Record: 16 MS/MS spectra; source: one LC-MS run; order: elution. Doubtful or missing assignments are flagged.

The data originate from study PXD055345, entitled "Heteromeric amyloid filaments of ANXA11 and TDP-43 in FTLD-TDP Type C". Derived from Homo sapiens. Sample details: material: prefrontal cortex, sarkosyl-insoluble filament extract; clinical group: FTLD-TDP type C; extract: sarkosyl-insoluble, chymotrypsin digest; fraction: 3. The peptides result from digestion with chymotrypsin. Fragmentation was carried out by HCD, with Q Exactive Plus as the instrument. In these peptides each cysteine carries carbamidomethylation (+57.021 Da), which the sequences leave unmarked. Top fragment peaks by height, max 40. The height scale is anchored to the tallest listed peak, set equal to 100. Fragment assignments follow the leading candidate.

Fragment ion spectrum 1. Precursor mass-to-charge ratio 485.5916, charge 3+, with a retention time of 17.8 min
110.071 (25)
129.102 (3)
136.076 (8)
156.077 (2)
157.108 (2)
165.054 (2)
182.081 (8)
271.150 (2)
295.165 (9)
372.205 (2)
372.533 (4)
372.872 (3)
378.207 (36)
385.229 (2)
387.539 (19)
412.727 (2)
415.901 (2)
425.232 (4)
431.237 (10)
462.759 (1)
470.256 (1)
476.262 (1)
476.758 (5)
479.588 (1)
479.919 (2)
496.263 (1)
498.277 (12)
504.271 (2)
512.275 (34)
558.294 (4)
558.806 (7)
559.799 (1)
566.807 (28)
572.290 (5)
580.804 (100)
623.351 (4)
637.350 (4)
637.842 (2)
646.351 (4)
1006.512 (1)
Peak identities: 182.081 y1, 295.165 y2, 271.150 b2, 496.263 b4, 412.727 b7^2, 476.758 b8^2, 512.275 b9^2, 580.804 b10^2, 637.350 b11^2, 1006.512 b9-NH3, 572.290 b10-NH3^2, 479.588 parent-H2O^3, 479.919 parent-NH3^3, 110.071 immonium H, 136.076 immonium Y
Best match: RNPQTARQAHLY - 99%
Share of listed intensity explained: 57% | Bond coverage: 7 of 11 | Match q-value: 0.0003 | Precursor neutral mass: 1453.753 Da | Residues whose order the peaks leave open: R1-N2, P3-Q4, T5-R7

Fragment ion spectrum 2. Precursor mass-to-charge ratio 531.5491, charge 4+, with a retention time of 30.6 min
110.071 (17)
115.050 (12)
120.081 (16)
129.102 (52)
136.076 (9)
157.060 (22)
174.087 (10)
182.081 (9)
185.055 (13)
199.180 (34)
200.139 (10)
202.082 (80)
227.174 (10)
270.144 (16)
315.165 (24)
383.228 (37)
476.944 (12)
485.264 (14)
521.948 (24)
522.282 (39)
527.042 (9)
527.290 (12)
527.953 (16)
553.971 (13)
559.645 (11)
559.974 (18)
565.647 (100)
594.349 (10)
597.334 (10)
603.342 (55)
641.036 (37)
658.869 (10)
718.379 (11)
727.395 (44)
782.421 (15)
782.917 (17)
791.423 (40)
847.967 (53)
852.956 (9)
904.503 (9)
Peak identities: 594.349 y9^2, 658.869 y10^2, 727.395 y11^2, 485.264 y11^3, 791.423 y12^2, 527.953 y12^3, 847.967 y13^2, 565.647 y13^3, 904.503 y14^2, 603.342 y14^3, 641.036 y15^3, 202.082 b2, 315.165 b3, 782.421 y12-H2O^2, 782.917 y12-NH3^2, 185.055 b2-NH3, 174.087 a2, 527.042 parent-NH3^4, 199.180 int(LI-CO), 227.174 int(LI), 110.071 immonium H, 527.290 parent-NH3^4 isotope
Best match: SNLILQHEERETRQKKL at M+1 - 90%
Share of listed intensity explained: 66% | Bond coverage: 7 of 16 | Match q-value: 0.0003 | Precursor neutral mass: 2122.167 Da (M+1 peak) | Residues whose order the peaks leave open: S1-N2, E9-L17

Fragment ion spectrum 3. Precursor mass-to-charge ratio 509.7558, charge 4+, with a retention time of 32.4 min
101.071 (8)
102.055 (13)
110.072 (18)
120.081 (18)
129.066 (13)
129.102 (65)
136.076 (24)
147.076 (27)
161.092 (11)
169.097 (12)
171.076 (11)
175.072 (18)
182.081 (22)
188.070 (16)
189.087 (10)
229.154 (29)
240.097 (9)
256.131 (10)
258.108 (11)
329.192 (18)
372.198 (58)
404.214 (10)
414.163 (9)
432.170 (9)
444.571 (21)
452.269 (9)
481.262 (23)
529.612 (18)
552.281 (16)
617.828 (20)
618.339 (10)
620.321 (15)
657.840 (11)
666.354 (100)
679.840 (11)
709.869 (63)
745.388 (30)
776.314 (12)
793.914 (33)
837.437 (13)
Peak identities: 229.154 y2, 452.269 y7^2, 617.828 y10^2, 666.354 y11^2, 444.571 y11^3, 709.869 y12^2, 745.388 y13^2, 793.914 y14^2, 529.612 y14^3, 837.437 y15^2, 175.072 b2, 657.840 y11-NH3^2, 258.108 b3-H2O, 432.170 b5-H2O, 147.076 a2, 161.092 int(ST-CO), 169.097 int(PA), 171.076 int(ST-H2O), 189.087 int(ST), 256.131 int(SPA), 101.071 immonium Q, 102.055 immonium E, 110.072 immonium H
Best match: SSTSSPASPAMERRHPQPL - 99%
Share of listed intensity explained: 59% | Bond coverage: 9 of 18 | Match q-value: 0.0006 | Precursor neutral mass: 2034.994 Da | Residues whose order the peaks leave open: T3-S4, A10-E12, R13-Q17, P18-L19

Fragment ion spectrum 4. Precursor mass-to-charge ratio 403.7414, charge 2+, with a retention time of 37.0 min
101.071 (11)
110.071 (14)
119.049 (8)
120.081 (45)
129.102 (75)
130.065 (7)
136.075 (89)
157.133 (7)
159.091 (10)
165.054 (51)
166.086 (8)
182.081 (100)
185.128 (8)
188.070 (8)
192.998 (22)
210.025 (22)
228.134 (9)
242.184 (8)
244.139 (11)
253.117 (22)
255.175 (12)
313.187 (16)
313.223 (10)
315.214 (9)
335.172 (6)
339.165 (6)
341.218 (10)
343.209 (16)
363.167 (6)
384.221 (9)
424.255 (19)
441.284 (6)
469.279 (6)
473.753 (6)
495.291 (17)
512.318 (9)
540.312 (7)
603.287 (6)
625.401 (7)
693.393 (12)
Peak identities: 182.081 y1, 253.117 y2, 242.184 b2, 313.223 b3, 625.401 b6, 363.167 y3-H2O, 313.187 int(AIQ), 384.221 int(AIQA), 101.071 immonium Q, 136.075 immonium Y
Best match: KLAIQAY - 75%; else LQKALAY - 20%; else GALAKAIY - 5%
Precursor neutral mass: 805.468 Da

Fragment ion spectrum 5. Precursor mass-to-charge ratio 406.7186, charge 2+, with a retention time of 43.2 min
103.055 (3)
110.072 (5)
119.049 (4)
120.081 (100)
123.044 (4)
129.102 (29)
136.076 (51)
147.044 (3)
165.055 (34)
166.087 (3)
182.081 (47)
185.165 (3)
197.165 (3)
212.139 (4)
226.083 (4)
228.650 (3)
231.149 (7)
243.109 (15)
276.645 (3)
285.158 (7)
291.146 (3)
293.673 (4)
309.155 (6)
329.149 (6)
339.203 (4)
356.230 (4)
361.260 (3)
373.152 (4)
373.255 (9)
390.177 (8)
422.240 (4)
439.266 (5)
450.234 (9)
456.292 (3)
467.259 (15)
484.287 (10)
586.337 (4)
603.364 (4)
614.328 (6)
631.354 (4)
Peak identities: 182.081 y1, 329.149 y2, 356.230 b4, 484.287 b5, 631.354 b6, 339.203 b4-NH3, 467.259 b5-NH3, 614.328 b6-NH3, 456.292 a5, 603.364 a6, 120.081 immonium F, 136.076 immonium Y
Best match: GLGKQFY - 40%; else KAGVAGFY - 20%
Precursor neutral mass: 811.423 Da

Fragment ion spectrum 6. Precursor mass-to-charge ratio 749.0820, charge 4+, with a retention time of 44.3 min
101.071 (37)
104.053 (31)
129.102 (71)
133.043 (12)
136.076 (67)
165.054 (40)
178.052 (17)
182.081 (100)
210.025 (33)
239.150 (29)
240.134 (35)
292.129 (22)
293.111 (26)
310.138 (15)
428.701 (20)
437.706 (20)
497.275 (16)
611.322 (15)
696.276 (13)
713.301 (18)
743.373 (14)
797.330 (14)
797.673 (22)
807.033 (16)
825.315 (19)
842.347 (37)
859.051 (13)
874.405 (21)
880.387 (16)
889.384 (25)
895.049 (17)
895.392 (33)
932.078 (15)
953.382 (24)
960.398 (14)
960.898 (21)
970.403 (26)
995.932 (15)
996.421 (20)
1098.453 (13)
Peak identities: 182.081 y1, 310.138 y2, 713.301 y5, 842.347 y6, 970.403 y7, 1098.453 y8, 960.398 y15^2, 995.932 y16^2, 874.405 b8, 437.706 b8^2, 895.049 b23^3, 292.129 y2-H2O, 293.111 y2-NH3, 696.276 y5-NH3, 825.315 y6-NH3, 953.382 y7-NH3, 239.150 b2-H2O, 240.134 b2-NH3, 497.275 b5-NH3, 611.322 b6-NH3, 428.701 b8-H2O^2, 101.071 a1, 104.053 immonium M, 133.043 immonium C(cam), 136.076 immonium Y, 895.392 b23^3 isotope, 960.898 y15^2 isotope
Best match: QKASVNMDQAMVKSESCQQERSCQY at M+1 - 90%
Share of listed intensity explained: 69% | Bond coverage: 9 of 24 | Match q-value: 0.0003 | Precursor neutral mass: 2992.299 Da (M+1 peak) | Residues whose order the peaks leave open: Q1-D8, M11-C17, R21-C23

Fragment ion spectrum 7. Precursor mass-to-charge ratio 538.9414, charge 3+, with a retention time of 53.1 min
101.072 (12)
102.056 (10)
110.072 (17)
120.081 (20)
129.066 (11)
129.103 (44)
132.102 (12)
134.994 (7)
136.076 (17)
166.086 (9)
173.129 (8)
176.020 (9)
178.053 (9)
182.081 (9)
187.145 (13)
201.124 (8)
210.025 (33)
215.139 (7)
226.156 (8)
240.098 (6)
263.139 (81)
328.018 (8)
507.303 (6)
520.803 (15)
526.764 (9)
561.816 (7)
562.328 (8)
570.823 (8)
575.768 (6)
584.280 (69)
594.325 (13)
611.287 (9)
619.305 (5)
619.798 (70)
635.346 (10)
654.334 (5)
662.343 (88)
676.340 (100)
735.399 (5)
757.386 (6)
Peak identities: 166.086 y1, 263.139 y2, 526.764 b9^2, 584.280 b10^2, 619.798 b11^2, 676.340 b12^2, 575.768 b10-NH3^2, 611.287 b11-NH3^2, 102.056 immonium E, 110.072 immonium H, 120.081 immonium F
Best match: TGSEIRHRDDALPF at M+1 - 90%
Share of listed intensity explained: 50% | Bond coverage: 5 of 13 | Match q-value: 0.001 | Precursor neutral mass: 1613.802 Da (M+1 peak) | Residues whose order the peaks leave open: T1-D9

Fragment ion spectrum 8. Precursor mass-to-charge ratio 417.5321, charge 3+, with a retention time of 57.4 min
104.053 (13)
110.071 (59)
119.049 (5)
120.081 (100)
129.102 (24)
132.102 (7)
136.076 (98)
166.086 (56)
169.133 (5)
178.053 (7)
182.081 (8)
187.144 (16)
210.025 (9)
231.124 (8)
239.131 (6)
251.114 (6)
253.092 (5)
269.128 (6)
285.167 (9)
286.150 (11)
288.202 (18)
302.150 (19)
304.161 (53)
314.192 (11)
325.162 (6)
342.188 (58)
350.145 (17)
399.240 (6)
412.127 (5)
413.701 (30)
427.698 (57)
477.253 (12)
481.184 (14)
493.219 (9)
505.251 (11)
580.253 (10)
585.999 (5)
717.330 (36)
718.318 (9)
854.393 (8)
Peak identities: 166.086 y1, 285.167 b2, 342.188 b3, 505.251 b4, 717.330 b6, 854.393 b7, 427.698 b7^2, 493.219 b8^2, 325.162 b3-NH3, 314.192 a3, 477.253 a4, 253.092 int(DH), 350.145 int(PDH), 481.184 int(PDHM), 580.253 int(PDHMV), 104.053 immonium M, 110.071 immonium H, 120.081 immonium F, 136.076 immonium Y
Best match: RQGYPDHMVF at M+1 - 99%
Share of listed intensity explained: 69% | Bond coverage: 7 of 9 | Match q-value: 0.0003 | Precursor neutral mass: 1249.574 Da (M+1 peak) | Residues whose order the peaks leave open: R1-Q2, P5-D6

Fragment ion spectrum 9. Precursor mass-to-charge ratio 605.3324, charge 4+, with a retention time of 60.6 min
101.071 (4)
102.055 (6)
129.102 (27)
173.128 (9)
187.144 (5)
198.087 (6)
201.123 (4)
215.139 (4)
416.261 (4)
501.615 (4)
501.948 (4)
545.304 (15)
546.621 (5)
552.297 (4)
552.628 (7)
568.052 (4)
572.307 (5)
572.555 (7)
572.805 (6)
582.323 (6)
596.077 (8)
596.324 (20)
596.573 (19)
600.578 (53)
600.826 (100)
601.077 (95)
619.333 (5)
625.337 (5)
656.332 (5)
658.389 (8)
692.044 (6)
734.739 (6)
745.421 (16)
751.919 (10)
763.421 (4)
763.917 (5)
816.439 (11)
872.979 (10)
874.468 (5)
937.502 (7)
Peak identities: 416.261 y3, 545.304 y4, 658.389 y5, 745.421 y6, 874.468 y7, 751.919 y13^2, 501.615 y13^3, 816.439 y14^2, 872.979 y15^2, 582.323 y15^3, 937.502 y16^2, 625.337 y16^3, 692.044 y18^3, 734.739 y19^3, 572.307 y10-NH3^2, 198.087 b2-H2O, 656.332 b6-NH3, 763.421 b14-H2O^2, 763.917 b14-NH3^2, 101.071 a1, 600.578 parent-H2O^4, 600.826 parent-NH3^4, 173.128 int(SI-CO), 201.123 int(SI), 102.055 immonium E, 501.948 y13^3 isotope, 572.805 y10-NH3^2 isotope, 601.077 parent-NH3^4 isotope
Best match: QSKSIELESVRGTKESLERQL at M+1 - 99%
Share of listed intensity explained: 78% | Bond coverage: 11 of 20 | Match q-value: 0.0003 | Precursor neutral mass: 2417.300 Da (M+1 peak) | Residues whose order the peaks leave open: Q1-S2, S4-I5, S9-K14, R19-L21

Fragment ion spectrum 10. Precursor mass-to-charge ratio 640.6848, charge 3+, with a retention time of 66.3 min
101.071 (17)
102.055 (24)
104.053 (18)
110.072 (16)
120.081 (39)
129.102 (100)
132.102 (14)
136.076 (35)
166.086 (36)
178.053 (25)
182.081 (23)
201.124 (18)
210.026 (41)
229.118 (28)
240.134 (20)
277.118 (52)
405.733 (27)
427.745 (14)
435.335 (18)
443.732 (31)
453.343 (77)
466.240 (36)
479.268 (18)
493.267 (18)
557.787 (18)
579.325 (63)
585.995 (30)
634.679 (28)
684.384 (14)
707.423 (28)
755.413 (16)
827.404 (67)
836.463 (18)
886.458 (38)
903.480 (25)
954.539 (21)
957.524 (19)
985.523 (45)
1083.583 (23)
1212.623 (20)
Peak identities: 182.081 y1, 466.240 y3, 579.325 y4, 707.423 y5, 836.463 y6, 903.480 y14^2, 954.539 b8, 1083.583 b9, 1212.623 b10, 634.679 parent-NH3^3, 101.071 immonium Q, 102.055 immonium E, 136.076 immonium Y
Best match: INLRQLSEEEKIQRY at M+1 - 99%
Share of listed intensity explained: 30% | Bond coverage: 7 of 14 | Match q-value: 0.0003 | Precursor neutral mass: 1919.033 Da (M+1 peak) | Residues whose order the peaks leave open: N2-E8, Q13-R14

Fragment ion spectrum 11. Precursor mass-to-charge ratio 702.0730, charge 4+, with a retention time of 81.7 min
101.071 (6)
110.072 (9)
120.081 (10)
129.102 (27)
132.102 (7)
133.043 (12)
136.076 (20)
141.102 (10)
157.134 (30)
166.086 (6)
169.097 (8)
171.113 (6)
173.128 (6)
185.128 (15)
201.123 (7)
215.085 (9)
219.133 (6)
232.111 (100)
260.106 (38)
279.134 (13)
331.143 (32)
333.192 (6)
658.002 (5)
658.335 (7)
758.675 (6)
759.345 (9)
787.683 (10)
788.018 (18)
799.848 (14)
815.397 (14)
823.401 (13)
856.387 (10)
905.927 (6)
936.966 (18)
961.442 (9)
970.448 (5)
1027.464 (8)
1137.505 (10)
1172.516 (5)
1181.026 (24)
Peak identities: 132.102 y1, 219.133 y2, 799.848 y13^2, 856.387 y14^2, 905.927 y15^2, 1027.464 y17^2, 1137.505 y19^2, 758.675 y19^3, 1181.026 y20^2, 787.683 y20^3, 260.106 b2, 331.143 b3, 201.123 y2-H2O, 970.448 y8-NH3, 961.442 y16-NH3^2, 1172.516 y20-NH3^2, 133.043 a1, 232.111 a2, 157.134 int(AL-CO), 171.113 int(VA), 185.128 int(AL), 101.071 immonium Q, 110.072 immonium H, 136.076 immonium Y, 788.018 y20^3 isotope
Best match: CVALSGYDQVLHEDETTNRMHESL at M+1 - 90%
Share of listed intensity explained: 72% | Bond coverage: 10 of 23 | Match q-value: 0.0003 | Precursor neutral mass: 2804.263 Da (M+1 peak) | Residues whose order the peaks leave open: C1-V2, G6-Y7, D8-Q9, H12-E22

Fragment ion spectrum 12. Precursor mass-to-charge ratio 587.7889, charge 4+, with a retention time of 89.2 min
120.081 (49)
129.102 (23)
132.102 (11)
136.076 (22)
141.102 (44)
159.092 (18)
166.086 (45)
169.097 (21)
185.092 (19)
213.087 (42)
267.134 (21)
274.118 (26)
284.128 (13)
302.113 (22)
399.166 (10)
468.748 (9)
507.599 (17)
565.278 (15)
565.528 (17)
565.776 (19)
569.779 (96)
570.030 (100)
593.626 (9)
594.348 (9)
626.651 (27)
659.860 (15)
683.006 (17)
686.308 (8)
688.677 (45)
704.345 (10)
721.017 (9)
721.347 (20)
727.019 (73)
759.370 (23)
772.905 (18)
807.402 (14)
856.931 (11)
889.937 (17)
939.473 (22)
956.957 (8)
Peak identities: 166.086 y1, 267.134 y2, 468.748 y7^2, 507.599 y12^3, 889.937 y14^2, 593.626 y14^3, 939.473 y15^2, 626.651 y15^3, 688.677 y16^3, 727.019 y17^3, 759.370 y18^3, 569.779 y18^4, 169.097 b2, 284.128 b3, 141.102 a2, 185.092 int(PD-CO), 213.087 int(PD), 274.118 int(DW-CO), 302.113 int(DW), 399.166 int(PDW), 120.081 immonium F, 159.092 immonium W, 570.030 y18^4 isotope
Best match: APDWVEELREADRQKEQTF at M+1 - 99%
Share of listed intensity explained: 76% | Bond coverage: 9 of 18 | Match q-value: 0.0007 | Precursor neutral mass: 2347.126 Da (M+1 peak) | Residues whose order the peaks leave open: L8-D12, R13-Q17

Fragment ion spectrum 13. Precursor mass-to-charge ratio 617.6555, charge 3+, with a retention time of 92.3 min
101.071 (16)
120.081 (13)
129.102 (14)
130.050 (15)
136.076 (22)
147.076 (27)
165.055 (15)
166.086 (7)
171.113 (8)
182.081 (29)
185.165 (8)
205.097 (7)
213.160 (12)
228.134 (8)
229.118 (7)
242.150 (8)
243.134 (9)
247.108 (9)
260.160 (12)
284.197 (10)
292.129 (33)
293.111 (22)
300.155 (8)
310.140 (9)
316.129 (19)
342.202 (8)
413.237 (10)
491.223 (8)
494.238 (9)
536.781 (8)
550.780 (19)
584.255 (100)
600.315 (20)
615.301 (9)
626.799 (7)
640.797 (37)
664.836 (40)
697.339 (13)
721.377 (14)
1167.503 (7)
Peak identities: 182.081 y1, 310.140 y2, 494.238 b9^2, 550.780 b10^2, 600.315 b11^2, 664.836 b12^2, 721.377 b13^2, 292.129 y2-H2O, 293.111 y2-NH3, 300.155 int(GEI), 342.202 int(LVE), 413.237 int(GEIL), 101.071 immonium Q, 136.076 immonium Y
Best match: ACRKGDGEILVELVQY at M+1 - 90%
Share of listed intensity explained: 40% | Bond coverage: 7 of 15 | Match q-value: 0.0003 | Precursor neutral mass: 1849.945 Da (M+1 peak) | Residues whose order the peaks leave open: A1-I9

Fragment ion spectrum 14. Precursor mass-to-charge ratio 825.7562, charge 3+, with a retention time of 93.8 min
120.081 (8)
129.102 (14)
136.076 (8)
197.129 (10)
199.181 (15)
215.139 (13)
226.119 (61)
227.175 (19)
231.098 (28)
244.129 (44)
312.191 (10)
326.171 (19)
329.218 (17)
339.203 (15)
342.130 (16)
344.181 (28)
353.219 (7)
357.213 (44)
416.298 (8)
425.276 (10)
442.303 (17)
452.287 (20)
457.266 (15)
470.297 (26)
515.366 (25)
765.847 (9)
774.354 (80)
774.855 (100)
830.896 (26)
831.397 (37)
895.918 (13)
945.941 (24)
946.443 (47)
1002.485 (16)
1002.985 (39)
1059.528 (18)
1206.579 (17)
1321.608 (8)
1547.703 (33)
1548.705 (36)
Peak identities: 416.298 y3, 515.366 y4, 1206.579 y10, 1321.608 y11, 1547.703 y13, 774.354 y13^2, 830.896 y14^2, 945.941 y16^2, 1002.485 y17^2, 244.129 b3, 357.213 b4, 470.297 b5, 765.847 y13-NH3^2, 226.119 b3-H2O, 339.203 b4-H2O, 452.287 b5-H2O, 329.218 a4, 442.303 a5, 197.129 int(IT-H2O), 199.181 int(LL-CO), 215.139 int(IT), 227.175 int(LL), 231.098 int(TE), 326.171 int(ITE-H2O), 342.130 int(PED), 344.181 int(ITE), 457.266 int(LITE), 774.855 y13^2 isotope, 831.397 y14^2 isotope, 946.443 y16^2 isotope, 1002.985 y17^2 isotope, 1548.705 y13 isotope
Best match: GSVLLITELPEDGCTEEDVRKL at M+2 - 90%
Share of listed intensity explained: 91% | Bond coverage: 10 of 21 | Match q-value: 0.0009 | Precursor neutral mass: 2474.247 Da (M+2 peak) | Residues whose order the peaks leave open: G1-V3, T7-E8, P10-E11, G13-D18, R20-L22

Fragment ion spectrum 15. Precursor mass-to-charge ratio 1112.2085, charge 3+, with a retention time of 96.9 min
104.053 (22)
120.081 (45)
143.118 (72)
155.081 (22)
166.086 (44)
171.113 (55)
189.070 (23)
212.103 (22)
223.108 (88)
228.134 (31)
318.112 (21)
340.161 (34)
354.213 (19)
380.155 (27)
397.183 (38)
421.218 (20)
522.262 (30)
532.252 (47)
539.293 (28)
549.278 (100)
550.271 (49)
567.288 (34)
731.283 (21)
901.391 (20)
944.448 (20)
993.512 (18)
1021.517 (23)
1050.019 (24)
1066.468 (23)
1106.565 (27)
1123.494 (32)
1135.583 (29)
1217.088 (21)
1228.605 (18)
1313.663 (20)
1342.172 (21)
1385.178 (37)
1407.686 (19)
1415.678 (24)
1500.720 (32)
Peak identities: 166.086 y1, 223.108 y2, 1066.468 y11, 1123.494 y12, 171.113 b2, 228.134 b3, 567.288 b7, 1050.019 b22^2, 1106.565 b23^2, 421.218 b6-H2O, 549.278 b7-H2O, 143.118 a2, 539.293 a7, 155.081 int(GP), 189.070 int(GM), 212.103 int(GPG), 318.112 int(GME), 340.161 int(PGGQ), 104.053 immonium M, 120.081 immonium F
Best match: GLGPGGQPIDANHLNKGIGMGNIGPAGMGMEGIGF - 90%
Share of listed intensity explained: 59% | Bond coverage: 8 of 34 | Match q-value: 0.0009 | Precursor neutral mass: 3333.604 Da | Residues whose order the peaks leave open: G1-L2, P4-Q7, P8-N22, P25-I33

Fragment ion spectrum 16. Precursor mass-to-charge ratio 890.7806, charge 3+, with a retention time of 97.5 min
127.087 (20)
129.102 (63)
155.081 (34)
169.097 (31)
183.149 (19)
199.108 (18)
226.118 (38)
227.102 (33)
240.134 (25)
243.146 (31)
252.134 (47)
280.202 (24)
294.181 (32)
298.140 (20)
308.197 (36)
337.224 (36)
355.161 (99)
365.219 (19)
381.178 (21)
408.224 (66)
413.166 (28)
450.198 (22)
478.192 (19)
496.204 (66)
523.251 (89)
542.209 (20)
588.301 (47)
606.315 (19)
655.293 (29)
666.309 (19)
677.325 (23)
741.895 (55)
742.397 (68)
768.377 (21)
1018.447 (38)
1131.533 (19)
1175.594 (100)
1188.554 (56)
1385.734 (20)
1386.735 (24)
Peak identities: 294.181 y2, 1175.594 y10, 588.301 y10^2, 1385.734 y12, 741.895 y13^2, 169.097 b2, 408.224 b5, 523.251 b6, 677.325 b8, 1018.447 b11, 1131.533 b12, 1188.554 b13, 240.134 int(APA), 252.134 int(PGP), 298.140 int(PEA), 308.197 int(PPI), 355.161 int(PAAD), 365.219 int(IGPP), 381.178 int(PGPE), 413.166 int(PEAD), 496.204 int(PGPED), 542.209 int(PEADE), 655.293 int(PEADEL), 742.397 y13^2 isotope, 1386.735 y12 isotope
Best match: PAPAADPGPEDIGPPIPEADELLNKF - 90%
Share of listed intensity explained: 72% | Bond coverage: 10 of 25 | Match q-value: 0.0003 | Precursor neutral mass: 2669.320 Da | Residues whose order the peaks leave open: P1-A2, P3-A5, P7-G8, P9-D11, P15-I16, P17-N24, K25-F26